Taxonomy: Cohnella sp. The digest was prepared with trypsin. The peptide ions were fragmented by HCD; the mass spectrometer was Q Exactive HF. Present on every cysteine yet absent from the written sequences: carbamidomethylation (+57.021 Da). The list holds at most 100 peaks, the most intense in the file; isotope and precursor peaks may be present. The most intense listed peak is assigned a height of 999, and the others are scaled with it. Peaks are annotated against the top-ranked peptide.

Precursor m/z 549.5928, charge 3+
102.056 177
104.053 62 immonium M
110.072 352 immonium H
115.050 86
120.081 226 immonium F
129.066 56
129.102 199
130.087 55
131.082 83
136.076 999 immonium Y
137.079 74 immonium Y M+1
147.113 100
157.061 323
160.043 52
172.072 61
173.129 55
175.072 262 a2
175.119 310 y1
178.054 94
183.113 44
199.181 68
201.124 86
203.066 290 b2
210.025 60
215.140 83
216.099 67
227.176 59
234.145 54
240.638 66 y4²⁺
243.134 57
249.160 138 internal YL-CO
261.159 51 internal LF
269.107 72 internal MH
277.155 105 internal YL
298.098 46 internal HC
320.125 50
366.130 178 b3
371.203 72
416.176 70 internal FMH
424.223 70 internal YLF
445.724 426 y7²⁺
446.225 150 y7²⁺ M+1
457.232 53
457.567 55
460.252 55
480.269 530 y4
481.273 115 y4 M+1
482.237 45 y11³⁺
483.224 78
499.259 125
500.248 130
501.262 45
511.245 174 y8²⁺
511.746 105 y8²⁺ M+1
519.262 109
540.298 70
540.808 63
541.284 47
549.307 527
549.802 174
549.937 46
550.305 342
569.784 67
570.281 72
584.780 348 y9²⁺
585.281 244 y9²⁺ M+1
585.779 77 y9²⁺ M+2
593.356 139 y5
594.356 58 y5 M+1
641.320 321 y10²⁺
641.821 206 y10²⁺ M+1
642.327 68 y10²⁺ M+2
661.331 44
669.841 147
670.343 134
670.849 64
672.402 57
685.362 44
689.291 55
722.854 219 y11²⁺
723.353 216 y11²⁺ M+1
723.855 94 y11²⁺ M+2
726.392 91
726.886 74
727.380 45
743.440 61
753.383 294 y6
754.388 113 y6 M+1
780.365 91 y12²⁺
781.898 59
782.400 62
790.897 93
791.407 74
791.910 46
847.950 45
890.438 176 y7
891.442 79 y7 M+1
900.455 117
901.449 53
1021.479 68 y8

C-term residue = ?
That is arginine (R).

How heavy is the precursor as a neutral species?
The neutral mass is 1645.757 Da, from (m/z − 1.00728) × 3.

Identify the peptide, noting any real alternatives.
1. SDYLFMHCLPAHR - 0.99